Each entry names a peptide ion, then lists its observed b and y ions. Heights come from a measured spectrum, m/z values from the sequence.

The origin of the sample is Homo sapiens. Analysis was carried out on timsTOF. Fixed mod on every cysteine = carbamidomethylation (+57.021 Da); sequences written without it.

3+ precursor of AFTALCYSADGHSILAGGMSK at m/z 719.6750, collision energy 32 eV
391.198,355 <b4> / 504.282,355 <b5> / 586.790,651 <y12²⁺> /
622.309,725 <y13²⁺> / 665.825,947 <y14²⁺> / 747.356,770 <y15²⁺> /
827.372,525 <y16²⁺> / 827.376,725 <b7> / 883.914,274 <y17²⁺> /
896.920,888 <b18²⁺> / 919.432,999 <y18²⁺> / 962.440,792 <b19²⁺> /
969.956,784 <y19²⁺> / 1057.546,540 <y11> / 1172.573,422 <y12>

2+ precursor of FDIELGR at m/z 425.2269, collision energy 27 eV
263.103,357 <b2> / 345.224,613 <y3> / 376.187,147 <b3> /
474.267,999 <y4> / 505.229,227 <b4> / 587.351,735 <y5> /
702.378,911 <y6>

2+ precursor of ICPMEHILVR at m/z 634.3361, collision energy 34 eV
274.122,708 <b2> / 274.187,772 <y2> / 387.271,935 <y3> /
500.355,198 <y4> / 502.215,574 <b4> / 631.258,369 <b5> /
637.414,248 <y5> / 766.457,517 <y6> / 768.317,517 <b6> /
897.497,439 <y7> / 994.485,369 <b8> / 994.550,999 <y8> /
1154.581,446 <y9>

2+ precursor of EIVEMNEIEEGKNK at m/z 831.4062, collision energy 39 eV
342.202,999 <b3> / 446.272,933 <y4> / 471.245,405 <b4> /
575.315,751 <y5> / 704.357,578 <y6> / 946.484,429 <y8>

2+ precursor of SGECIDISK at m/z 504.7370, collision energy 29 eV
234.145,230 <y2> / 274.103,179 <b3> / 347.229,138 <y3> /
434.134,148 <b4> / 462.256,537 <y4> / 547.218,304 <b5> /
575.340,317 <y5> / 662.245,215 <b6> / 735.371,999 <y6> /
775.329,102 <b7> / 862.361,309 <b8> / 864.413,424 <y7> /
921.435,501 <y8>

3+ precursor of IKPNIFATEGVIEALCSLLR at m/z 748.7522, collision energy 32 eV
488.319,965 <y4> / 566.366,461 <b5> / 585.830,999 <b11²⁺> /
648.350,615 <y5> / 742.411,914 <b14²⁺> / 761.434,444 <y6> /
832.471,248 <y7> / 961.514,922 <y8> / 1014.562,888 <b9> /
1071.583,248 <b10> / 1074.598,299 <y9>

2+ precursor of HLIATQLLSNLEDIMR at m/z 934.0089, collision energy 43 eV
251.150,401 <b2> / 306.159,271 <y2> / 364.234,602 <b3> /
419.243,196 <y3> / 435.271,999 <b4> / 534.270,247 <y4> /
536.319,341 <b5> / 663.313,621 <y5> / 664.378,252 <b6> /
776.397,318 <y6> / 777.462,299 <b7> / 890.440,341 <y7> /
890.546,201 <b8> / 977.472,350 <y8> / 977.578,210 <b9> /
1090.556,215 <y9> / 1203.640,243 <y10> / 1204.705,219 <b11> /
1331.699,159 <y11> / 1333.747,205 <b12> / 1432.746,243 <y12> /
1503.784,187 <y13> / 1616.868,154 <y14>

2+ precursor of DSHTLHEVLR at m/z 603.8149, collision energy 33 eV
288.203,599 <y2> / 340.125,999 <b3> / 387.271,889 <y3> /
441.173,410 <b4> / 516.314,769 <y4> / 653.373,809 <y5> /
691.316,390 <b6> / 766.457,809 <y6> / 820.358,689 <b7> /
867.505,649 <y7> / 919.427,739 <b8> / 1004.564,390 <y8>

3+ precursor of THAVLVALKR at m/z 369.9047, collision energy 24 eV
244.171,559 <y4²⁺> / 303.214,288 <y2> / 310.151,621 <b3> /
350.247,999 <y6²⁺> / 416.298,638 <y3> / 487.335,773 <y4> /
522.303,531 <b5> / 586.404,559 <y5> / 621.372,474 <b6>

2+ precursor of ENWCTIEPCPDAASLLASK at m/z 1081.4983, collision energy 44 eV
244.093,177 <b2> / 305.182,482 <y3> / 418.266,390 <y4> /
430.172,842 <b3> / 590.203,461 <b4> / 689.419,218 <y7> /
691.250,446 <b5> / 760.456,198 <y8> / 804.334,416 <b6> /
933.377,679 <b7> / 972.536,254 <y10> / 1229.620,999 <y12> /
1358.662,162 <y13>

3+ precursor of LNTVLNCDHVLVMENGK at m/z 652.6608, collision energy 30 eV
329.182,392 <b3> / 428.250,348 <b4> / 764.866,850 <y13²⁺> /
814.400,552 <y14²⁺> / 815.408,999 <b7> / 864.924,524 <y15²⁺>

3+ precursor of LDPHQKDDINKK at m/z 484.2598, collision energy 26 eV
389.251,292 <y3> / 494.775,230 <y8²⁺> / 502.335,523 <y4> /
563.304,392 <y9²⁺> / 591.289,274 <b5> / 611.831,999 <y10²⁺> /
617.362,233 <y5> / 652.833,352 <b11²⁺> / 669.344,352 <y11²⁺> /
732.389,209 <y6> / 860.484,314 <y7> / 988.542,212 <y8> /
1125.601,162 <y9>